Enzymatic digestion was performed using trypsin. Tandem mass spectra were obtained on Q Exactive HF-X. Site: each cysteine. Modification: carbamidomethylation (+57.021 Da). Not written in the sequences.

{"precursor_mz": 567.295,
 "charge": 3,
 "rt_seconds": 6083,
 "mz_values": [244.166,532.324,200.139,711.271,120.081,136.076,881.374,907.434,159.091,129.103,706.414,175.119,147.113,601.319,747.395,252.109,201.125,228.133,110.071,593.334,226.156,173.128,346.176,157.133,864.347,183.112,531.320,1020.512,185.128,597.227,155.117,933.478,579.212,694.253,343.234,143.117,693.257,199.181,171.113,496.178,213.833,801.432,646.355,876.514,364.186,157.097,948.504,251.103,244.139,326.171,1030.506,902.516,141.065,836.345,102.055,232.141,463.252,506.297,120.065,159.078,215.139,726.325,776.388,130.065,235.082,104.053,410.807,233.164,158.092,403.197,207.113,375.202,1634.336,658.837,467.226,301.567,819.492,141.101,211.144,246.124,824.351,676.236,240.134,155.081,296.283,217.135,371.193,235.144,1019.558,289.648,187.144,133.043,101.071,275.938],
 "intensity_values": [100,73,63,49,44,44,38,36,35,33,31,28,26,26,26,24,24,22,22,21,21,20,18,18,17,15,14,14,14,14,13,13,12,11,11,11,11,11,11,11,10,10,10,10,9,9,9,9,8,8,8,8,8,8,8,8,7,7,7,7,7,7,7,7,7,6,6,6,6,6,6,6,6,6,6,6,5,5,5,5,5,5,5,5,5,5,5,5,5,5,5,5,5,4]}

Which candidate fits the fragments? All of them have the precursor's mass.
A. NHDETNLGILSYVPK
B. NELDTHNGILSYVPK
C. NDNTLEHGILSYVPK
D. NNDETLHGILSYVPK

A, NHDETNLGILSYVPK. b and y ions matched: 14 for A, 10 for B, 10 for C and 10 for D.

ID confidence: 99%
Fragment ions:
E immonium 102.055
H immonium 110.071
y1-H2O 129.103
Y immonium 136.076
y1 147.113
y2-H2O 226.156
b2-NH3 235.082
y2 244.166
b2 252.109
y3 343.234
int. LSY-H2O 346.176
int. LSY 364.186
int. LSYV 463.252
b4 496.178
y4 506.297
b5-H2O 579.212
y5 593.334
b5 597.227
b6-H2O 693.257
y6 706.414
b6 711.271
y7 819.492
b7 824.351
b8-NH3 864.347
y8 876.514
b8 881.374